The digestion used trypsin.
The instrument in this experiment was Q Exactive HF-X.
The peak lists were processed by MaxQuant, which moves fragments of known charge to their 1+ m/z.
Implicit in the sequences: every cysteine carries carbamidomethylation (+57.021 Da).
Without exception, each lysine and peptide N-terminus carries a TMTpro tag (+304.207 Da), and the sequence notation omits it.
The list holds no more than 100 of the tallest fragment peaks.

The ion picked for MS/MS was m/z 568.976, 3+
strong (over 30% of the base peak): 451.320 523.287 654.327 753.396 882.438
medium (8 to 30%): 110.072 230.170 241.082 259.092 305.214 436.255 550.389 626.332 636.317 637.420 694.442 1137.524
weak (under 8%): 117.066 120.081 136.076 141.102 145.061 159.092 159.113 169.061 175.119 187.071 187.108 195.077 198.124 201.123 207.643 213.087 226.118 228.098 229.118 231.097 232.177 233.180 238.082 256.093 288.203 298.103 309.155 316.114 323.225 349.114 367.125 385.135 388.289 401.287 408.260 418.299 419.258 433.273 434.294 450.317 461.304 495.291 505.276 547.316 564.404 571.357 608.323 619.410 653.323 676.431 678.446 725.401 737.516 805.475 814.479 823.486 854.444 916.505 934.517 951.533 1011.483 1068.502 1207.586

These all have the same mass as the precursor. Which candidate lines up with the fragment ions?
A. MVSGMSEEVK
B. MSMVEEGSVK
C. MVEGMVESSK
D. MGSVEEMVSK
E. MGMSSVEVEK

Answer: B

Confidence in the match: very high, 99%
Peak identities: y1 451.320 | b3 654.327 | b4 753.396 | b5 882.438 | b2 523.287 | y2 550.389 | y4 694.442 | a3 626.332 | b1 436.255 | internal EE-H2O 241.082 | b3-H2O 636.317 | intact tag 305.214 | y3 637.420 | internal EE 259.092 | b8-H2O 1137.524 | b2-H2O 505.276 | internal SV-CO 159.113 | internal VE 229.118 | a4 725.401 | y4-H2O 676.431 | internal EG-H2O 169.061 | internal VE-CO 201.123 | y5 823.486 | y5-H2O 805.475 | a5 854.444 | b6 1011.483 | a1 408.260 | internal EE-CO 231.097 | b7 1068.502 | internal EEG-H2O 298.103 | internal EG 187.071 | internal GS 145.061 | y6-H2O 934.517 | a2 495.291 | internal EEG 316.114 | internal GS-CO 117.066 | y3-H2O 619.410 | internal SV 187.108 | y1-NH3 434.294